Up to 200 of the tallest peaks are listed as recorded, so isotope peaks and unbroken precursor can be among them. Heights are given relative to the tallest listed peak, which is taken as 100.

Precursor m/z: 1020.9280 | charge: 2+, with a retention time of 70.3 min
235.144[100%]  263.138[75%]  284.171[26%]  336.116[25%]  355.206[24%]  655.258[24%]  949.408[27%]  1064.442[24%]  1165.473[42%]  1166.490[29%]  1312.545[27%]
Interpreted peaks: {"284.171": "y_2", "355.206": "y_3", "949.408": "y_8", "1064.442": "y_9", "1165.473": "y_10", "1312.545": "y_11", "263.138": "b_2", "235.144": "a_2", "336.116": "internal-YGD"}
Leading candidate: VYYGDMFTDDGQYMAHK
Confidence: 90%
Modifications: none
Formula: C91H125N21O29S2
Error: +1.0 ppm
Cleavages seen: 7 of 16
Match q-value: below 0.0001
Precursor neutral mass: 2039.841 Da
Stretches of unproven order: V1-Y2, Y3-M6, D10-M14, H16-K17

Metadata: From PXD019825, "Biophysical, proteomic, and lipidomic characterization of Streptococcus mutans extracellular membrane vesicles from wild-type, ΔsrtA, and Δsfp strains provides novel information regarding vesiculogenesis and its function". Origin (species): Streptococcus mutans serotype C. Sample details: material: cytoplasmic membrane; medium: Terleckyj defined medium; genotype: sfp deletion. The sample was digested using trypsin. The instrument was Q Exactive HF.